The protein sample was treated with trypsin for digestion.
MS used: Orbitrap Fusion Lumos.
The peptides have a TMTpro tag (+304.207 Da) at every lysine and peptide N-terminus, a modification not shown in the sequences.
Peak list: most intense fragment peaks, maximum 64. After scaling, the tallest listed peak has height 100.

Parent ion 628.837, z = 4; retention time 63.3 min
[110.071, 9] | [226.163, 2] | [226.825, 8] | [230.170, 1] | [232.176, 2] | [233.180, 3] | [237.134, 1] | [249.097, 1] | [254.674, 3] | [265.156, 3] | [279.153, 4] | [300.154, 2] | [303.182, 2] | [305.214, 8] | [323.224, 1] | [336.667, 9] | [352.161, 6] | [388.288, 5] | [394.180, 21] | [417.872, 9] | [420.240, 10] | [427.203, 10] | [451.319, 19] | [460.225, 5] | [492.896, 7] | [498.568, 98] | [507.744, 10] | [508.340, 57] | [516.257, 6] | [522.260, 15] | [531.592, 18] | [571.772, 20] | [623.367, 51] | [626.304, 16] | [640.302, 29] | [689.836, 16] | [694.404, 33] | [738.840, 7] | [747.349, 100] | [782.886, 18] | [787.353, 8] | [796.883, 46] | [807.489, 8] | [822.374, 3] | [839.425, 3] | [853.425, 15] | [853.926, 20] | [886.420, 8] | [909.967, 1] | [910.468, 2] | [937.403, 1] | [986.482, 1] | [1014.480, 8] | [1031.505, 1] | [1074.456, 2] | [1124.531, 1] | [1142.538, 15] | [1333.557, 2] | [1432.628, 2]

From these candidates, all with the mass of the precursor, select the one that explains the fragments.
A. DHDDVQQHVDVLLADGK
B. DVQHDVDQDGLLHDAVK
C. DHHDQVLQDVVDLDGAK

Choice A (DHDDVQQHVDVLLADGK). A count of matched b and y ions gives 28 for A, 4 for B and 9 for C.

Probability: 99%
Assigned peaks:
y1 451.319
y1^2+ 226.163
y2 508.340
y2^2+ 254.674
y3 623.367
y4 694.404
y5 807.489
b1 420.240
b2^2+ 279.153
b3^2+ 336.667
b4 787.353
b4^2+ 394.180
b5 886.420
b6 1014.480
b6^2+ 507.744
b7 1142.538
b7^2+ 571.772
b8^2+ 640.302
b8^3+ 427.203
b9^2+ 689.836
b9^3+ 460.225
b10^2+ 747.349
b10^3+ 498.568
b11^2+ 796.883
b11^3+ 531.592
b12^2+ 853.425
b13^2+ 909.967
b16^2+ 1031.505
y3-H2O^2+ 303.182
b7-H2O 1124.531
b10-NH3^2+ 738.840
a6 986.482
internal HV 237.134
internal LAD 300.154
internal HVD 352.161
immonium H 110.071
tag ion 305.214
b12^2+ iso1 853.926
b13^2+ iso1 910.468